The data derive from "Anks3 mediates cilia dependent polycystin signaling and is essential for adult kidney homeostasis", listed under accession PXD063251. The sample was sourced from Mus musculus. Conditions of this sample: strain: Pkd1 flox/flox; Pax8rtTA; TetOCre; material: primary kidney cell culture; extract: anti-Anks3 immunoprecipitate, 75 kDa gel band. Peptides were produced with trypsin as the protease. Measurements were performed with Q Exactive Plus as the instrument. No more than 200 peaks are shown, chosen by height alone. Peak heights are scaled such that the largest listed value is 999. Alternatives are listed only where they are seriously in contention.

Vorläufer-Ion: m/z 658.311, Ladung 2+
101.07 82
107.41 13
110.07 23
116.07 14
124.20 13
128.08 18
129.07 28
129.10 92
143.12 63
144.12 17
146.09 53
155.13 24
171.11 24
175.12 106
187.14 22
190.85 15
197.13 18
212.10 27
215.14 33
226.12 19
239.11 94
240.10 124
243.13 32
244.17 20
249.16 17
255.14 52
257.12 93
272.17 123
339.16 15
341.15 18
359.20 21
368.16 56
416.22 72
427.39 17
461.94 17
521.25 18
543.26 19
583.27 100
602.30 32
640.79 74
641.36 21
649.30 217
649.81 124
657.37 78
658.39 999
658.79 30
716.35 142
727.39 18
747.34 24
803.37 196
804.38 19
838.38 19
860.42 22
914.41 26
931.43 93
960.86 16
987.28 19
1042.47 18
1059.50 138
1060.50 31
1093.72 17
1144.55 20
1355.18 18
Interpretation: QQQQSGGWGSPR
Match confidence: firm
Competing matches: none close
Mods: none
Theoretical neutral mass: 1314.6065 Da
Share of listed intensity explained: 47%
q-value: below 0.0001
Peak assignments: 101.07 [a1]; 175.12 [y1]; 239.11 [b2-H2O]; 240.10 [b2-NH3]; 255.14 [y2-NH3]; 257.12 [b2]; 272.17 [y2]; 359.20 [y3]; 368.16 [b3-NH3]; 416.22 [y4]; 521.25 [y10-H2O 2+]; 602.30 [y5]; 649.30 [precursor-H2O 2+]; 649.81 [precursor-H2O 2+ iso1]; 716.35 [y7]; 803.37 [y8]; 804.38 [y8 iso1]; 914.41 [y9-NH3]; 931.43 [y9]; 1042.47 [y10-NH3]; 1059.50 [y10]; 1060.50 [y10 iso1]